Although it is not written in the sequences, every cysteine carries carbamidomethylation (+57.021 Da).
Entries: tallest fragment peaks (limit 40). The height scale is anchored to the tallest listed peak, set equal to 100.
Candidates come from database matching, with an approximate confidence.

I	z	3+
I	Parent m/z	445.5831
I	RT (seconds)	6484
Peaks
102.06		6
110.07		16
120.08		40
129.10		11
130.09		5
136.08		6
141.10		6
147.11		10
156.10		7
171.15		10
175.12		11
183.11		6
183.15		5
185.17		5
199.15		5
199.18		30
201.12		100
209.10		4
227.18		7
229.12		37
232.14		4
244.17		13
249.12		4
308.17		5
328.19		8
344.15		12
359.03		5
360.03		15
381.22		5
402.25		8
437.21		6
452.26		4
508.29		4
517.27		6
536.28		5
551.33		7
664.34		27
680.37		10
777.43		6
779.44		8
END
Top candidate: DIDLVVEVAHPK
Confidence: 0.99
Modifications: none
Chemical formula: C60H99N15O19
Cleavages seen: 9 of 11
From protein: Aspartate dehydrogenase domain-containing protein (CELE_F17C8.9, C0P278)
Residues: 57-68
Taxon: Caenorhabditis elegans
Observed mass: 1333.727 Da
Residues the ladder does not order: D1-I2, L4-V5
Fragment annotation:
- 102.06: immonium E
- 110.07: immonium H
- 129.10: y1-H2O+
- 130.09: y1-NH3+
- 147.11: y1+
- 201.12: a2+
- 209.10: int AH
- 229.12: b2+
- 244.17: y2+
- 308.17: int VAH
- 328.19: int DLV
- 344.15: b3+
- 381.22: y3+
- 437.21: int EVAH
- 452.26: y4+
- 551.33: y5+
- 680.37: y6+
- 779.44: y7+

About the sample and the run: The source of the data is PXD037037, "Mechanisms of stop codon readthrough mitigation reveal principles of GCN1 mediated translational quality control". Organisms in this study: Caenorhabditis elegans and Homo sapiens. Digested with trypsin. MS2 spectra: HCD, acquired on Q Exactive HF.